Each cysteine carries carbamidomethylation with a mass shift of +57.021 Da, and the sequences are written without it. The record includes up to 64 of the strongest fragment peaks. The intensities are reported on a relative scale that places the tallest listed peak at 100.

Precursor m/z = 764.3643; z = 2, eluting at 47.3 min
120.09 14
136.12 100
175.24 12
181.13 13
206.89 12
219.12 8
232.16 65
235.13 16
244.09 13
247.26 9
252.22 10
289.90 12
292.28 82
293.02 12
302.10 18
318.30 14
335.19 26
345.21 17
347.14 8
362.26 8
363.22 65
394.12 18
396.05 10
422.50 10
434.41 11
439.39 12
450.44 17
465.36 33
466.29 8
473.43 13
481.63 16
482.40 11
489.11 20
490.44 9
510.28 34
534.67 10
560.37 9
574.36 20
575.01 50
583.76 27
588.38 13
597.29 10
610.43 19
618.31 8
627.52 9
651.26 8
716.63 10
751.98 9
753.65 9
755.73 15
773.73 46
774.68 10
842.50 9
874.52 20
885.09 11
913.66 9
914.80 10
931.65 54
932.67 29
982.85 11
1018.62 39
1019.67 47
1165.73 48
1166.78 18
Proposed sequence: GAYAFSGTGQDQLGR (99%)
Molecular formula: C65H98N20O23 | Explained intensity: 55% | Bonds covered: 11 of 14 | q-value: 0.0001 | From protein: Porin (KEC54_17605, A0A1P8QSD2) | Location: 130-144 | Protein's organism: Methylorubrum extorquens | Neutral mass: 1526.714 Da
Labelled peaks:
120.09 14 immonium F
136.12 100 immonium Y
175.24 12 y1
181.13 13 n/a
206.89 12 n/a
219.12 8 n/a
232.16 65 y2
235.13 16 n/a
244.09 13 n/a
247.26 9 n/a
252.22 10 n/a
289.90 12 n/a
292.28 82 b3
293.02 12 n/a
302.10 18 n/a
318.30 14 n/a
335.19 26 a4
345.21 17 y3 or b4-18
347.14 8 n/a
362.26 8 n/a
363.22 65 b4
394.12 18 n/a
396.05 10 n/a
422.50 10 n/a
434.41 11 n/a
439.39 12 n/a
450.44 17 n/a
465.36 33 n/a
466.29 8 n/a
473.43 13 y4
481.63 16 n/a
482.40 11 n/a
489.11 20 n/a
490.44 9 n/a
510.28 34 b5
534.67 10 n/a
560.37 9 n/a
574.36 20 n/a
575.01 50 n/a
583.76 27 n/a
588.38 13 y5
597.29 10 b6
610.43 19 n/a
618.31 8 n/a
627.52 9 n/a
651.26 8 n/a
716.63 10 y6
751.98 9 n/a
753.65 9 n/a
755.73 15 p-18(2+)
773.73 46 y7
774.68 10 y7+i
842.50 9 n/a
874.52 20 y8
885.09 11 n/a
913.66 9 n/a
914.80 10 n/a
931.65 54 y9
932.67 29 y9+i
982.85 11 n/a
1018.62 39 y10
1019.67 47 n/a
1165.73 48 y11
1166.78 18 y11+i

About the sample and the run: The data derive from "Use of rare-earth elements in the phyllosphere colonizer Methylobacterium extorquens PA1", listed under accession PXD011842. The sample material stems from Methylorubrum extorquens PA1. Sample conditions: strain: PA1; material: bacterial cells. Proteins were cut into peptides with trypsin. The fragmentation method was HCD, and the measurements were made on Orbitrap Fusion. The fragment scans are low resolution (about ±0.5 m/z).